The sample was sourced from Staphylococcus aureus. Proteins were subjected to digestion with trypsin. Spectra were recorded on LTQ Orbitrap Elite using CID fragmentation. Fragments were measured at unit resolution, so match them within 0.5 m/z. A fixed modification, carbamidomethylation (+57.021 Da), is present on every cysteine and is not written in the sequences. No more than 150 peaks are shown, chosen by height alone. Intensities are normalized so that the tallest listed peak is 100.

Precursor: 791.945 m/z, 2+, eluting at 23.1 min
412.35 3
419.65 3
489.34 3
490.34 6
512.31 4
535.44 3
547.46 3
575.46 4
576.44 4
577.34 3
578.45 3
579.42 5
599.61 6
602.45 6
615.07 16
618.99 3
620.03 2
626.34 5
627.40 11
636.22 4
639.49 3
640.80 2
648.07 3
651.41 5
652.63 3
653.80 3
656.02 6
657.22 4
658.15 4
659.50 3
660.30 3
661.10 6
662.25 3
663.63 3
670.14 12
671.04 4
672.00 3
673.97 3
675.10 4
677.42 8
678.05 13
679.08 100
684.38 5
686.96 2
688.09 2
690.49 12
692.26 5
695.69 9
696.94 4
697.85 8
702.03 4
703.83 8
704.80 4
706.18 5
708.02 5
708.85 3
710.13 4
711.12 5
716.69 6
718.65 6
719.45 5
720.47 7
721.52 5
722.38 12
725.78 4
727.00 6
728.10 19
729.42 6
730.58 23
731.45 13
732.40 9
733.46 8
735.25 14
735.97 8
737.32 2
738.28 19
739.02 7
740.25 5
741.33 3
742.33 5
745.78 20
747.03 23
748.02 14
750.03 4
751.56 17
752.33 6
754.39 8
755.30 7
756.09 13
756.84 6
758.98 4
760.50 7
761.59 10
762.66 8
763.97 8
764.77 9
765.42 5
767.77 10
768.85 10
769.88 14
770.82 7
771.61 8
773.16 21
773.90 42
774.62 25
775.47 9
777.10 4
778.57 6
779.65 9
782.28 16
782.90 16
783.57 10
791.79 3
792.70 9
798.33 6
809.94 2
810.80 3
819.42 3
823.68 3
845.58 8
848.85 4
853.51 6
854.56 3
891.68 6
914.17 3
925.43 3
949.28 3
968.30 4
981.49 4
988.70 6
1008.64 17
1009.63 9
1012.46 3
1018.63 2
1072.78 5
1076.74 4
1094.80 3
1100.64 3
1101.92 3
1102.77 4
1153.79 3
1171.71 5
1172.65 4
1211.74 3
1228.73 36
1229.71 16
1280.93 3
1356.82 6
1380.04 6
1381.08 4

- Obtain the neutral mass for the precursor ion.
  1581.875 Da, found by subtracting 1.00728 from the m/z and multiplying the difference by 2.

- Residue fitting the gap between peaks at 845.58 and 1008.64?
  The separation is 163.06, consistent with tyrosine (Y) at residue mass 163.06.

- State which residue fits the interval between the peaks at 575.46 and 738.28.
  Between the peaks lies a gap of 162.82, matching tyrosine (Y), for which the residue mass is 163.06.

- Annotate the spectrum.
  y5 at 489.34, y6 +I at 602.45, y7 +K at 730.58, y8 +D at 845.58, y9 +Y at 1008.64, y10 +Y at 1171.71, y11 +G at 1228.73, y11^2+ at 615.07, y12 +K at 1356.82, y12^2+ at 679.08, b4 at 412.35, b5 +Y at 575.46, b6 +Y at 738.28, b7 +D at 853.51, b9 +KI at 1094.80, b6-H2O at 720.47, b9-H2O at 1076.74, a5 at 547.46, parent-H2O^2+ at 782.90, y7 isotope at 731.45, b7 isotope at 854.56, y9 isotope at 1009.63, y10 isotope at 1172.65, y11 isotope at 1229.71

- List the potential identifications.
  IIKGYYDKIGEVGK
ID confidence: 0.99
Competing matches: none found

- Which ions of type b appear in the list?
  b4, b5, b6, b7 and b9.

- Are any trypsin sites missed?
  Uncut after K3 and K8; total 2.

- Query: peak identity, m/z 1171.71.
  The ion y10 accounts for m/z 1171.71: the last 10 residues (YYDKIGEVGK), charge 1+.

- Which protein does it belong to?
  Bifunctional autolysin (atl, P0C5Z8), residues 1234 to 1247 (shared; other genes: 16).